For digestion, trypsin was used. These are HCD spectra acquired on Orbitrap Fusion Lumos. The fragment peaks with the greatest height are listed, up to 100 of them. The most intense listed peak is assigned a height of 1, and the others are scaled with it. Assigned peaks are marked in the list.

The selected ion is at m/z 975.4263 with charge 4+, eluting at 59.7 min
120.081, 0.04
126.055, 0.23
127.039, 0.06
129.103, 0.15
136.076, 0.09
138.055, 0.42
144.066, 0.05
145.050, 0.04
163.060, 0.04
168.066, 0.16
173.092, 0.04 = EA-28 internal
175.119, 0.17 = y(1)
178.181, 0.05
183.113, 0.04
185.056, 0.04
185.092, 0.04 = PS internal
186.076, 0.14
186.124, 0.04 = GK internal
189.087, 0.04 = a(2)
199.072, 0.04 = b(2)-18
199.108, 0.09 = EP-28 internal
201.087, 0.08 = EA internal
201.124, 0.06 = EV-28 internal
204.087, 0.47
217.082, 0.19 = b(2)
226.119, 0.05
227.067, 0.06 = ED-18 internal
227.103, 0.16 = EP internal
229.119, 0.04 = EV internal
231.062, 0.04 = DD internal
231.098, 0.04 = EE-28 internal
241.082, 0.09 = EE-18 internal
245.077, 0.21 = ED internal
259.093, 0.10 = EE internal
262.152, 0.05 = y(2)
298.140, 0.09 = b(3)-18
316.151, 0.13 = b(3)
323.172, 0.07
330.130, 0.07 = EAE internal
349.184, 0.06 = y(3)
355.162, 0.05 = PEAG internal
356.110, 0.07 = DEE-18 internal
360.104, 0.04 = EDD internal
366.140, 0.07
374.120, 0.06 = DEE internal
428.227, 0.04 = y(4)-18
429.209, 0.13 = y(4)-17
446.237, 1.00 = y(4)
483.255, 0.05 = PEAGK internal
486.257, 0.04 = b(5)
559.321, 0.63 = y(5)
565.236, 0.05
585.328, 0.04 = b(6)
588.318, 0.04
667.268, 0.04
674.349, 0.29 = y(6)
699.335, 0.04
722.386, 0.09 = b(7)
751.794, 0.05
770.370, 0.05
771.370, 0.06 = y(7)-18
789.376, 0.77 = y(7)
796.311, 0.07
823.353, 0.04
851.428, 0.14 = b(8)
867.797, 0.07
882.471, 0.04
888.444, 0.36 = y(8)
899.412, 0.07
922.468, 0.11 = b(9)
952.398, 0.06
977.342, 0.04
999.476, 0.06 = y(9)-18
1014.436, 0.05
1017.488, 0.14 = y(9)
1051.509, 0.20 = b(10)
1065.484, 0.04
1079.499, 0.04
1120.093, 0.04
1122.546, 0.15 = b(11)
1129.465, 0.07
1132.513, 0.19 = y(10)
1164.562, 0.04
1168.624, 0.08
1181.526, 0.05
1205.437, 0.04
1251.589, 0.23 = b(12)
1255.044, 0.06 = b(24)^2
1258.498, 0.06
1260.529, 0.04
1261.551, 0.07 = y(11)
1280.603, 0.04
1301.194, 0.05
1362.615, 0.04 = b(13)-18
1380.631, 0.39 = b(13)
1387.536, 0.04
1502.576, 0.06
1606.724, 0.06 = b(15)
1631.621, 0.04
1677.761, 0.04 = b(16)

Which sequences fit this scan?
TDVLGVHEAEAEEPEAGKSEAEDDEEDEVDDLPSSR, probability 0.99

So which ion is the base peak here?
Ion: y(4). m/z: 446.237. Corresponds to the last 4 residues (PSSR), charge 1+.

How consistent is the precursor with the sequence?
The deviation from the calculated m/z of 975.4241 is +2.3 ppm.

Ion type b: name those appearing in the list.
b2, b3, b5, b6, b7, b8, b9, b10, b11, b12, b13, b15, b16 and b24.

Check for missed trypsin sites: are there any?
Missed cleavage count: 1; located after K18.